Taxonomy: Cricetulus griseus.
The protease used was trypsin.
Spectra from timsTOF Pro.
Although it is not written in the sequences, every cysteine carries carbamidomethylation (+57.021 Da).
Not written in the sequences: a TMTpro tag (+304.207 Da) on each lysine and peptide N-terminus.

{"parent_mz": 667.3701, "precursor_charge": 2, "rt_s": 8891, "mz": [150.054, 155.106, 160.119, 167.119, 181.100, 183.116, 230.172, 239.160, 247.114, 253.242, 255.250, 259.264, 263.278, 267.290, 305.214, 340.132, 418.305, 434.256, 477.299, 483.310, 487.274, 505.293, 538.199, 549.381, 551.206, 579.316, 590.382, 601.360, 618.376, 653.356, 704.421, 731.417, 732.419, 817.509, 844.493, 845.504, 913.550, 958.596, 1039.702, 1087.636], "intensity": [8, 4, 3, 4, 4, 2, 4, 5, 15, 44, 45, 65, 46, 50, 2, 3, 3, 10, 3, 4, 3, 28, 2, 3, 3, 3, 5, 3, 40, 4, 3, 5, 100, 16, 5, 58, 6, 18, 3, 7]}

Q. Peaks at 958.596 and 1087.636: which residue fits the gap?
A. Observed 129.040, residue mass 129.043, matched to glutamate (E).

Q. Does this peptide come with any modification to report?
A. Nope.

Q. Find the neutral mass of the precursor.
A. 1332.726 Da, which is the difference m/z − 1.00728 multiplied by 2.

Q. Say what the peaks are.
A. 247.114 y2 +PM, 434.256 b1 +E, 505.293 b2 +A, 618.376 b3 +I, 732.419 b4 +N, 845.504 b5 +L, 958.596 b6 +L, 1087.636 b7 +E, 477.299 a2, 590.382 a3, 704.421 a4, 817.509 a5, 305.214 tag ion

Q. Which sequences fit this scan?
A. {"EAINLLEPM": "secure, 99%"}

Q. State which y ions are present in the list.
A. y2.

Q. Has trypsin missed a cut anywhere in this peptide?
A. No site was missed.

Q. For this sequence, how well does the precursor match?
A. Theory gives m/z 667.3715; the error is then -2.0 ppm.

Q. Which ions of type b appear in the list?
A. b1, b2, b3, b4, b5, b6 and b7.